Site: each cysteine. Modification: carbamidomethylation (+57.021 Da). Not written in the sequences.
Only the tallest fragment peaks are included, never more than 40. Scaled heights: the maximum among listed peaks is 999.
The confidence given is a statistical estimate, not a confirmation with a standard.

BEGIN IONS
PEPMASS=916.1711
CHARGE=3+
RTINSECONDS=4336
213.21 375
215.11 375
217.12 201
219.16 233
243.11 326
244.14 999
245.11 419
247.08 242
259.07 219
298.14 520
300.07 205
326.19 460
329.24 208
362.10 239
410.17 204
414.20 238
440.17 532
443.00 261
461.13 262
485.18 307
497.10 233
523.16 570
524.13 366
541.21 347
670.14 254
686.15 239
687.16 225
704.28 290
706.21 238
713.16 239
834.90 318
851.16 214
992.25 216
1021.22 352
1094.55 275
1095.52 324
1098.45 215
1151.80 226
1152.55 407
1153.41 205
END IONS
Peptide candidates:
1) VVVFDFGSLDTLDKLGLDDIVAGLPK | 90%
PTMs: none; Theoretical neutral mass: 2745.4840 Da; Error: +2.7 ppm; Cleavages seen: 11 of 25; Source protein: Petrobactin-binding protein YclQ (yclQ, P94421); Protein positions: 57-82; Protein's organism: Bacillus subtilis; Observed mass: 2745.491 Da; Stretches of unproven order: F6-G7, L9-D10, L12-D13, K14-V21, G23-L24, P25-K26
Fragment ions:
- y(5) 2+, 243.11
- y(2), 244.14
- b(3), 298.14
- y(4), 414.20
- y(5), 485.18
- y(15) 3+, 523.16
- y(13) 2+, 670.14
- y(16) 2+, 834.90
- b(8), 851.16
- y(19) 2+, 992.25
- y(21) 2+, 1094.55
- y(22) 2+, 1151.80

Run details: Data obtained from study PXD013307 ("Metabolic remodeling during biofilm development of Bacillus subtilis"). Sample origin: Bacillus subtilis subsp. subtilis NCIB 3610 = ATCC 6051 = DSM 10. Sample details: strain: NCIB 3610; material: pellicle biofilm cells; time: 32 h. Proteolysis was carried out with trypsin. Fragmentation method: HCD. The fragment scans are low resolution (about ±0.5 m/z).